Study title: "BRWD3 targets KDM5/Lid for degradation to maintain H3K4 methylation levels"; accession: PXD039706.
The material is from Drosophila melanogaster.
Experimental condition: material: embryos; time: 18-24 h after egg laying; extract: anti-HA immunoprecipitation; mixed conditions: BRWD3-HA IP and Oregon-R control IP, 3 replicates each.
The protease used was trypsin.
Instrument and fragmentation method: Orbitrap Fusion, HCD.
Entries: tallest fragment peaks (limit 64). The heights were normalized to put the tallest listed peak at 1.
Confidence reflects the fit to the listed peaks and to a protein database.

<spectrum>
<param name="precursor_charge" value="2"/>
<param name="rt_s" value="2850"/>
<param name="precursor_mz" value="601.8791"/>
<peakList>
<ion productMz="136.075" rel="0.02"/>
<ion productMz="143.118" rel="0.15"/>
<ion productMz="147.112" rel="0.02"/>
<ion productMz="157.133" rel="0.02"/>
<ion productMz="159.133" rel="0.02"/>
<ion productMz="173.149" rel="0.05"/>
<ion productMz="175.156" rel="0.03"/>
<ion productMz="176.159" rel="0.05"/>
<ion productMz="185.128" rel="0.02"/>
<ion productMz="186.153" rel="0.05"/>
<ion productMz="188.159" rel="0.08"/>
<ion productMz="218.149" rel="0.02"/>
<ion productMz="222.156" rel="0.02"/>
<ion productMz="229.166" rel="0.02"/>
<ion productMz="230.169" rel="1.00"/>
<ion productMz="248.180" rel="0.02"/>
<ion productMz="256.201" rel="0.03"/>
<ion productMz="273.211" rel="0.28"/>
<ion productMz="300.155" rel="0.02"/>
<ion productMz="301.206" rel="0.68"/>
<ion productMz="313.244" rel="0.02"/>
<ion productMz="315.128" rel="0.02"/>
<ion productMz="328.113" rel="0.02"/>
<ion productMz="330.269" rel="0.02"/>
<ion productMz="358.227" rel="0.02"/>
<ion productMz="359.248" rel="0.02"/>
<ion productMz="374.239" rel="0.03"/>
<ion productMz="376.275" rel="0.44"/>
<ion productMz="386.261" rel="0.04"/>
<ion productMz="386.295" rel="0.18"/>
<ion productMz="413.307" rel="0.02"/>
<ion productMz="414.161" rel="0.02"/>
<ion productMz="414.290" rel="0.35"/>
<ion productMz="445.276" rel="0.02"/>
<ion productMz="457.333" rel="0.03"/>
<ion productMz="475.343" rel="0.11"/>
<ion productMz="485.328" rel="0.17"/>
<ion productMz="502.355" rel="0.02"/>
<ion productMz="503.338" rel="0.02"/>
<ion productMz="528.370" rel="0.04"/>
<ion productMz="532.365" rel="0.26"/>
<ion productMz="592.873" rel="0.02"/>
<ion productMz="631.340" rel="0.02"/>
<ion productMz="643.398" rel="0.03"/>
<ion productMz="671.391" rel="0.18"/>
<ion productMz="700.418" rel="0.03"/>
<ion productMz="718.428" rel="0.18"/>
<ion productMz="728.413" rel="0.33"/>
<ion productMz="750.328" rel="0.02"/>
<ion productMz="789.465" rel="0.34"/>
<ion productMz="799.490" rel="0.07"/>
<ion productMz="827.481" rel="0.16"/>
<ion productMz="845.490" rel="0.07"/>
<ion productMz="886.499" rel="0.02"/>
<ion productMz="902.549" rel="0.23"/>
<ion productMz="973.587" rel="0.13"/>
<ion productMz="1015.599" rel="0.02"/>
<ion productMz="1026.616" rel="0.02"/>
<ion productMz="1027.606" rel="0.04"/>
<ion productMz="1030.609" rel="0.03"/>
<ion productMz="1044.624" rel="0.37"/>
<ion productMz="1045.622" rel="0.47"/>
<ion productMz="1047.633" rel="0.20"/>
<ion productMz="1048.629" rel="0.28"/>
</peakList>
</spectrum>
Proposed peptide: [+229.1629]-AIADAGVK[+229.1629]
Posterior probability: 99%
PTMs: a TMT 6/10/11-plex tag on the N-terminus and a TMT 6/10/11-plex tag on K8; Formula: C48[13C]8H97N11[15N]2O15; Intensity explained: 67%; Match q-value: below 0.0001; Stretches of unproven order: D4-A5
Fragment ions: [(376.275, "y1"), (475.343, "y2"), (532.365, "y3"), (718.428, "y5"), (789.465, "y6"), (902.549, "y7"), (301.206, "b1"), (414.290, "b2"), (485.328, "b3"), (671.391, "b5"), (728.413, "b6"), (827.481, "b7"), (359.248, "y1-NH3"), (700.418, "y5-H2O"), (273.211, "a1"), (386.295, "a2"), (457.333, "a3"), (643.398, "a5"), (799.490, "a7"), (592.873, "precursor-H2O 2+"), (157.133, "int. IA-CO"), (185.128, "int. IA"), (300.155, "int. IAD"), (315.128, "int. ADAG"), (230.169, "tag ion")]